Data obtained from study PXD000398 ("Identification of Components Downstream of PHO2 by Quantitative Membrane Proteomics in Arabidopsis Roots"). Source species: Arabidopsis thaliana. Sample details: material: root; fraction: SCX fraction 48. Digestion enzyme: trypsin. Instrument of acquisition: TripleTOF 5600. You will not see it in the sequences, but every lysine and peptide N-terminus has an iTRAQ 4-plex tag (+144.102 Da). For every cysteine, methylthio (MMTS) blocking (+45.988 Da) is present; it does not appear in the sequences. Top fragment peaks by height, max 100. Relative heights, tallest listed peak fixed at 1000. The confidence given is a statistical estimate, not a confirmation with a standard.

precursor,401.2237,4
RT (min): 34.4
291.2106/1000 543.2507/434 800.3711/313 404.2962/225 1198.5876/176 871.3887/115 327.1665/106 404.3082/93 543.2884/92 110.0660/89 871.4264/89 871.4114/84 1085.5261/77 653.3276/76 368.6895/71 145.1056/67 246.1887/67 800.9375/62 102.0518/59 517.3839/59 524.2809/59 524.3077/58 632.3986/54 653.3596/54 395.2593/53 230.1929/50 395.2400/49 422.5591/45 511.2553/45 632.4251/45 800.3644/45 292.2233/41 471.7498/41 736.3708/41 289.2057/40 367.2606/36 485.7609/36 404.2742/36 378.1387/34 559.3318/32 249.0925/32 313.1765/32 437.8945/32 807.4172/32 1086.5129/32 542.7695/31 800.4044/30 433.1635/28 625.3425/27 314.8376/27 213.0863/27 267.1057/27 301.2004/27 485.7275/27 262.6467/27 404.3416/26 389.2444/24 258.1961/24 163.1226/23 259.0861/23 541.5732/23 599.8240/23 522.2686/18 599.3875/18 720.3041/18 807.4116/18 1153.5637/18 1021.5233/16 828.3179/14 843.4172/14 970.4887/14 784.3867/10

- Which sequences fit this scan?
  IHEEM(+15.99)AVDLIK (0.99)

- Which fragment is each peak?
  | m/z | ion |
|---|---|
| 291.2106 | y1 |
| 404.2962 | y2 |
| 517.3839 | y3 |
| 632.3986 | y4 |
| 258.1961 | b1 |
| 395.2593 | b2 |
| 262.6467 | b3++ |
| 653.3276 | b4 |
| 327.1665 | b4++ |
| 800.3711 | b5 |
| 871.4114 | b6 |
| 970.4887 | b7 |
| 1085.5261 | b8 |
| 543.2507 | b8++ |
| 1198.5876 | b9 |
| 736.3708 | b5-CH4SO |
| 807.4116 | b6-CH4SO |
| 367.2606 | a2 |
| 625.3425 | a4 |
| 843.4172 | a6 |
| 267.1057 | int. HE |

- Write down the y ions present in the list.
  y1, y2, y3 and y4.

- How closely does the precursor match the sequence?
  The calculated m/z is 401.2257, so the error is -5.1 ppm.

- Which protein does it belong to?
  24-methylenesterol C-methyltransferase 3 (SMT3, Q94JS4), residues 110 to 120.